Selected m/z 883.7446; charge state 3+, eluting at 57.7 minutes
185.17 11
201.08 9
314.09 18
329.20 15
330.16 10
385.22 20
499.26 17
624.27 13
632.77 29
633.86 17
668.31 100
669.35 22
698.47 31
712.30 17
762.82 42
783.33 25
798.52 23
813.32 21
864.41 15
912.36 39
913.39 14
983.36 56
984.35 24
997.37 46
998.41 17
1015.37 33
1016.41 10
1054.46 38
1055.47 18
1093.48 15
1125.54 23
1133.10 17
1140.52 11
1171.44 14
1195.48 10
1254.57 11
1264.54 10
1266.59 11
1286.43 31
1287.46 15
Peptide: SPEAPGRLEEEAEEAAAEDPEIGPR
Confidence: almost certain
Monoisotopic mass: 2648.2202 Da
Matched intensity: 62%
Bond coverage: 13 of 24
Protein match: Arf-GAP with GTPase, ANK repeat and PH domain-containing protein 1 (Agap1, E9Q3K3)
Measured neutral mass: 2648.212 Da
Order not shown by the fragments: S1-P2, P5-E11, P20-I22, G23-R25
Ion assignments: 185.17 [b2] | 314.09 [b3] | 329.20 [y3] | 385.22 [b4] | 668.31 [y6] | 669.35 [y6 isotope] | 698.47 [b13(2+)] | 762.82 [b14(2+)] | 783.33 [y7] | 798.52 [b15(2+)] | 912.36 [y8] | 913.39 [y8 isotope] | 983.36 [y9] | 984.35 [y9 isotope] | 1054.46 [y10] | 1055.47 [y10 isotope] | 1125.54 [y11] | 1133.10 [y21(2+)] | 1195.48 [b11] | 1254.57 [y12] | 1266.59 [b12]

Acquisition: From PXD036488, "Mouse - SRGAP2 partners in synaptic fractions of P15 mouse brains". The material is from Mus musculus. Conditions of this sample: strain: Swiss; material: brain synaptic membrane fraction; time: postnatal day 15; extract: co-immunoprecipitation, on-bead tryptic digest. The proteins were cleaved with trypsin. Measured on Orbitrap Fusion (HCD). Fragment masses are of low resolution, good to about 0.5 m/z.